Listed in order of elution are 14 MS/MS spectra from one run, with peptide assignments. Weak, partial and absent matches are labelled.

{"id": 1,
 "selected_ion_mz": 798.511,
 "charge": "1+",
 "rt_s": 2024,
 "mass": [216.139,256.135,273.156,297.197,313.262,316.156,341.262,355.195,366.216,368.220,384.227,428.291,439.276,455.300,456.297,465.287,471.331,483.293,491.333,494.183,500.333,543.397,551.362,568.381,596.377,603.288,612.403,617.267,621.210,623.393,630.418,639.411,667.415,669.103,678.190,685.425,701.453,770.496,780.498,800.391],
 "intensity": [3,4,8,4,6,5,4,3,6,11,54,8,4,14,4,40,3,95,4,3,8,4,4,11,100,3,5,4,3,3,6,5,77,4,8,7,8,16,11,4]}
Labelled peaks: y5+ 543.397, y6+ 630.418, y7+ 701.453, b3+ 256.135, b4+ 384.227, b5+ 483.293, b6+ 596.377, b7+ 667.415, y6-H2O+ 612.403, b4-H2O+ 366.216, b5-H2O+ 465.287, a5+ 455.300, a6+ 568.381, a7+ 639.411, prec-H2O+ 780.498, SK internal 216.139, SKVI internal 428.291, a5+ iso1 456.297
Likeliest peptide: PASKVIAL (confidence 0.99)
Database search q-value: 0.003

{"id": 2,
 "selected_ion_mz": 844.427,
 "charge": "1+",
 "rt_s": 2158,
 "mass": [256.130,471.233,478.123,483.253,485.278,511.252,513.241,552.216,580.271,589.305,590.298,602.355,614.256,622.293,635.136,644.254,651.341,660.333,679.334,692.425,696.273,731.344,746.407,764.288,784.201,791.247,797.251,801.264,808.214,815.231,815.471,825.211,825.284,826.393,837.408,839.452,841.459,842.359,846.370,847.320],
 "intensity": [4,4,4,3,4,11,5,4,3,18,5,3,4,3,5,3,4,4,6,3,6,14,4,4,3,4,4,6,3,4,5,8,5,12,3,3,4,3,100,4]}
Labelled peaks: y6+ 589.305, y7+ 660.333, b3+ 256.130, b6+ 511.252, b8+ 679.334, b7-H2O+ 590.298, a6+ 483.253, a8+ 651.341, prec-H2O+ 826.393
Likeliest peptide: SPAPGTPAF (confidence 0.90)
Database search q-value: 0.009; Organism: Homo sapiens

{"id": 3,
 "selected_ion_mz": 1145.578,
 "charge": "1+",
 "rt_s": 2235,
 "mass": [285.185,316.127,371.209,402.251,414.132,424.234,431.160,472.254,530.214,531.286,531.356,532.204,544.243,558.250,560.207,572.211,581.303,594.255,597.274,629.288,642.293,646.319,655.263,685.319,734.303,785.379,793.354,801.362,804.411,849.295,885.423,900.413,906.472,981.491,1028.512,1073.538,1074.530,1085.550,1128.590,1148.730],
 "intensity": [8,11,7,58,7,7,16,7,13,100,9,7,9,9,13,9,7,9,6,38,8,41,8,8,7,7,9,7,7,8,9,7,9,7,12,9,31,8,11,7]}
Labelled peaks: y4+ 402.251, y5+ 531.286, y6+ 646.319, y9+ 1074.530, b3+ 371.209, b8+ 900.413, y6-NH3+ 629.288, b5-H2O+ 597.274, WE internal 316.127, WED internal 431.160, LWED internal 544.243, WEDE internal 560.207
Likeliest peptide: ALWEDEGVRA (confidence 0.95)
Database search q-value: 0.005; Organism: Homo sapiens

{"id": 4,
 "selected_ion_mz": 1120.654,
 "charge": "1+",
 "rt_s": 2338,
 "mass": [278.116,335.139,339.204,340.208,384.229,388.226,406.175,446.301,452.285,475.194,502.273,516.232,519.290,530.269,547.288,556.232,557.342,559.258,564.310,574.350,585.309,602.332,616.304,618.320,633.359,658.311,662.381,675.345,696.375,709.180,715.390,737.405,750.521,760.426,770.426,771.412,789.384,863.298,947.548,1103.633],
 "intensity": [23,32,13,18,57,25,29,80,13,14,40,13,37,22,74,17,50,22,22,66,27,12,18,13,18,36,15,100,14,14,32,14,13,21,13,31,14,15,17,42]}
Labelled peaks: y4+ 446.301, y5+ 574.350, y6+ 737.405, b4+ 384.229, b5+ 547.288, b6+ 675.345, y5-NH3+ 557.342, b5-NH3+ 530.269, b6-NH3+ 658.311, b7-H2O+ 770.426, b7-NH3+ 771.412, a5+ 519.290, prec-NH3+ 1103.633, NY internal 278.116, NYQ internal 406.175
Likeliest peptide: GLVNYQISVK (confidence 0.85)
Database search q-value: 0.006; Organism: Homo sapiens

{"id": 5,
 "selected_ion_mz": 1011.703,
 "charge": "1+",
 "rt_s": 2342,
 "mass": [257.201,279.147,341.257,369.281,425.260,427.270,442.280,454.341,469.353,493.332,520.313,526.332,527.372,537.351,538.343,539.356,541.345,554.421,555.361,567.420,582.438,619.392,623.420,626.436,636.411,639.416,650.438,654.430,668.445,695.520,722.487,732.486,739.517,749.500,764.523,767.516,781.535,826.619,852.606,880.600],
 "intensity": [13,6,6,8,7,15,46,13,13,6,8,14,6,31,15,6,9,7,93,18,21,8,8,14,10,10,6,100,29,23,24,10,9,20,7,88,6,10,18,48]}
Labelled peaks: y7+ 826.619, b4+ 442.280, b5+ 555.361, b6+ 654.430, b7+ 767.516, b8+ 880.600, b4-NH3+ 425.260, b5-H2O+ 537.351, b5-NH3+ 538.343, b6-H2O+ 636.411, b7-H2O+ 749.500, a5+ 527.372, a6+ 626.436, a7+ 739.517, a8+ 852.606, KK internal 257.201, KLV internal 341.257, KLVL internal 454.341, KKLV internal 469.353
Likeliest peptide: GQKKLVLIL (confidence 0.95)
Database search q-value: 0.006; Organism: Homo sapiens

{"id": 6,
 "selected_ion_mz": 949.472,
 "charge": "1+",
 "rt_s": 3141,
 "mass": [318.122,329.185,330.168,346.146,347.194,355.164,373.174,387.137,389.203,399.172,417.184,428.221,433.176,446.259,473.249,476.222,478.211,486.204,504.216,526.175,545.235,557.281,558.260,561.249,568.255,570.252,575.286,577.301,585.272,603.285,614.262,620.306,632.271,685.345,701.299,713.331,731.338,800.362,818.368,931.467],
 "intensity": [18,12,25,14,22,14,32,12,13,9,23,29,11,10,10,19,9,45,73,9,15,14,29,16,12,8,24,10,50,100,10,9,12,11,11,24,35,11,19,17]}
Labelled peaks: y3+ 347.194, y4+ 446.259, y5+ 577.301, b4+ 373.174, b5+ 504.216, b6+ 603.285, b7+ 731.338, b8+ 818.368, y3-H2O+ 329.185, b4-H2O+ 355.164, b5-H2O+ 486.204, b6-H2O+ 585.272, b7-H2O+ 713.331, b8-H2O+ 800.362, a5+ 476.222, a6+ 575.286, prec-H2O+ 931.467, DMV internal 346.146, VADM internal 417.184
Likeliest peptide: SVADMVQSI (confidence 0.95)
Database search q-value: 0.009; Organism: Homo sapiens

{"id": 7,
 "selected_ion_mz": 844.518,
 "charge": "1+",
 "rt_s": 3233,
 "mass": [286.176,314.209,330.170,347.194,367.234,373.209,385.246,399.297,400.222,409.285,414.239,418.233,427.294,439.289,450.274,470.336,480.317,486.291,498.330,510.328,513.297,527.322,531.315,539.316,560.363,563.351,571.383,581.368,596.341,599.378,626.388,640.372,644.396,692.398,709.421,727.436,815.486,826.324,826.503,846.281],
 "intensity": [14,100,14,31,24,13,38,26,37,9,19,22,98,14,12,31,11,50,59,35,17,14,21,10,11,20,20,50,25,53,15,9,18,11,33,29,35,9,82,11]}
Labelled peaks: y3+ 347.194, y4+ 418.233, y5+ 531.315, y6+ 644.396, b3+ 314.209, b4+ 427.294, b5+ 498.330, b6+ 599.378, b7+ 727.436, y4-H2O+ 400.222, y6-H2O+ 626.388, b4-H2O+ 409.285, b5-H2O+ 480.317, b6-H2O+ 581.368, b7-H2O+ 709.421, a4+ 399.297, a5+ 470.336, a6+ 571.383, prec-H2O+ 826.503, LAT internal 286.176, LATQ internal 414.239
Likeliest peptide: SLLLATQV (confidence 0.98)
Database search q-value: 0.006; Organism: Homo sapiens

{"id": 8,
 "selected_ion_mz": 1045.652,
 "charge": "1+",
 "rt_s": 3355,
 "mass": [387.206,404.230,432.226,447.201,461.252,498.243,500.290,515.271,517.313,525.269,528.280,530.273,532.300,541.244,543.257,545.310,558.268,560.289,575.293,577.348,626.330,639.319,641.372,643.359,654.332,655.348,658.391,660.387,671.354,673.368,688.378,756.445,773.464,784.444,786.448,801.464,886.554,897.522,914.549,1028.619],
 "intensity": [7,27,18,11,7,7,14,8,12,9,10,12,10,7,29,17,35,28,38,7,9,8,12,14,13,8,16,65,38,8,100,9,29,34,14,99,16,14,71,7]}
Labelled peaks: b3+ 404.230, b4+ 461.252, b5+ 575.293, b6+ 688.378, b7+ 801.464, b8+ 914.549, b5-NH3+ 558.268, b6-NH3+ 671.354, b7-NH3+ 784.444, b8-NH3+ 897.522, a6+ 660.387, a7+ 773.464, a8+ 886.554, prec-NH3+ 1028.619, FGNI internal 432.226, QFGN internal 447.201
Likeliest peptide: KQFGNILIL (confidence 0.95)
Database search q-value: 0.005; Organism: Homo sapiens

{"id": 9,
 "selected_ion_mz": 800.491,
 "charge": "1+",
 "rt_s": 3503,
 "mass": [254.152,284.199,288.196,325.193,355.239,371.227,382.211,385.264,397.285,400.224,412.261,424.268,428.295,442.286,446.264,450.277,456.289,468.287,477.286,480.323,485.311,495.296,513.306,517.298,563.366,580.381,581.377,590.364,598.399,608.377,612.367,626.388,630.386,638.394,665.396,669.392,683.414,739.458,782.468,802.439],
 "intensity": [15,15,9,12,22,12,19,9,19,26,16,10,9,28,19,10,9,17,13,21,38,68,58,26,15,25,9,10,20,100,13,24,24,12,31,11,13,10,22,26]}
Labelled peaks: y3+ 288.196, y5+ 446.264, y6+ 517.298, y7+ 630.386, b3+ 284.199, b4+ 355.239, b5+ 412.261, b6+ 513.306, b7+ 626.388, b8+ 683.414, y4-H2O+ 371.227, y7-H2O+ 612.367, b6-H2O+ 495.296, b7-H2O+ 608.377, b8-H2O+ 665.396, a6+ 485.311, a7+ 598.399, prec-H2O+ 782.468
Likeliest peptide: GLLAGTLGV (confidence 0.98)
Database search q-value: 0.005; Organism: Homo sapiens

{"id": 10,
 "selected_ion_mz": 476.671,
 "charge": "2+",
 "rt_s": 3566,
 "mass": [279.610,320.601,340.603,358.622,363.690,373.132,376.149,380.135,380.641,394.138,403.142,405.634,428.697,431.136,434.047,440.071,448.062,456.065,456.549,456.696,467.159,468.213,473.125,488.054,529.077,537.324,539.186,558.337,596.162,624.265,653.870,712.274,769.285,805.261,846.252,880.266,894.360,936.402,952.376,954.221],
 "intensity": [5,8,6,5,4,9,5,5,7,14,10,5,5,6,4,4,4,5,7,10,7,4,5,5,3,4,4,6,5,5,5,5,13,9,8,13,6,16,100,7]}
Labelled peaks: no ion series assigned
Likeliest peptide: no reliable match

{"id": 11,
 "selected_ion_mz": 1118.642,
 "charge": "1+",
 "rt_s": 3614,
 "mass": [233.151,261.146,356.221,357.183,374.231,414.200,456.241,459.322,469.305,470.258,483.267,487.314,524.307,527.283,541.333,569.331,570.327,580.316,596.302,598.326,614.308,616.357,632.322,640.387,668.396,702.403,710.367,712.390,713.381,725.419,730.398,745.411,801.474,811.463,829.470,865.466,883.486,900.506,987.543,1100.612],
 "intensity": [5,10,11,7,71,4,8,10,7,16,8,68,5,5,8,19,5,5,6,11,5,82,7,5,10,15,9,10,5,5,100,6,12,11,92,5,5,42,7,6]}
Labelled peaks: b3+ 374.231, b5+ 616.357, b6+ 745.411, b8+ 987.543, prec-H2O+ 1100.612
Likeliest peptide: ILFELEKNL (confidence 0.65); else PYIIRWSAL (confidence 0.15); else ILFLEEKNL (confidence 0.05)

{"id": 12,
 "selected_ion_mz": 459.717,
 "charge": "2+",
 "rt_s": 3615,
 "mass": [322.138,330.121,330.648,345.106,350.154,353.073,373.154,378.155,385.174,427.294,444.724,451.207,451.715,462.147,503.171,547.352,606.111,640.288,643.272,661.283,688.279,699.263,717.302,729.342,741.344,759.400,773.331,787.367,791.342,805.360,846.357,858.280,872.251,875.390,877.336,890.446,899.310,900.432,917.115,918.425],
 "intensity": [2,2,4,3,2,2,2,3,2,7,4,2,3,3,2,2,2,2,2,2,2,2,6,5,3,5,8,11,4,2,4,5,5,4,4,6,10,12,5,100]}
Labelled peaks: no ion series assigned
Likeliest peptide: no confident match

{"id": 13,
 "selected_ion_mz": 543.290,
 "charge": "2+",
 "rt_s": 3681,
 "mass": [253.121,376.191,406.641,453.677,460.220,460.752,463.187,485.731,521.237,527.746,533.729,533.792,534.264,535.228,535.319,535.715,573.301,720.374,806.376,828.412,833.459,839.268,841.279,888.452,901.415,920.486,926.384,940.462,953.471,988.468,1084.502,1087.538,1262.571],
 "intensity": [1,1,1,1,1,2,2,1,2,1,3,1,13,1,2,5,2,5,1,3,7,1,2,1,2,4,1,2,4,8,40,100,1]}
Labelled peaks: no ion series assigned
Likeliest peptide: unknown

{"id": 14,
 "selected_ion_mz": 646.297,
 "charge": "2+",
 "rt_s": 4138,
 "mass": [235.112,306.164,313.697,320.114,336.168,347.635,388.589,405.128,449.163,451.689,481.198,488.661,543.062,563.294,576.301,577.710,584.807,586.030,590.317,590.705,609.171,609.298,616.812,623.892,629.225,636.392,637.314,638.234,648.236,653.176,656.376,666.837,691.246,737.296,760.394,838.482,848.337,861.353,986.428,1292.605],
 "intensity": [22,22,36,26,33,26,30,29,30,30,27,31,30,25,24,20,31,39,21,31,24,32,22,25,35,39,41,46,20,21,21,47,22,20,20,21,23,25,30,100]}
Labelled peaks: no ion series assigned
Likeliest peptide: no peptide assigned

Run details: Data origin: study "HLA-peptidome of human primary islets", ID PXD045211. The sample material stems from Homo sapiens. The study asks how interferon-alpha changes the HLA class I peptide repertoire presented by pancreatic beta cells, relevant to type 1 diabetes. This dataset holds the validation arm: HLA-I-bound peptides eluted from untreated primary human islet preparations from two non-diabetic donors, each injected twice. Sample details: material: pancreatic islets; clinical group: non-diabetic donor; treatment: none (untreated); extract: HLA class I-bound peptides (W6/32 immunoprecipitation). Sample preparation did not include digestion with a protease. The mass spectrometer was timsTOF SCP.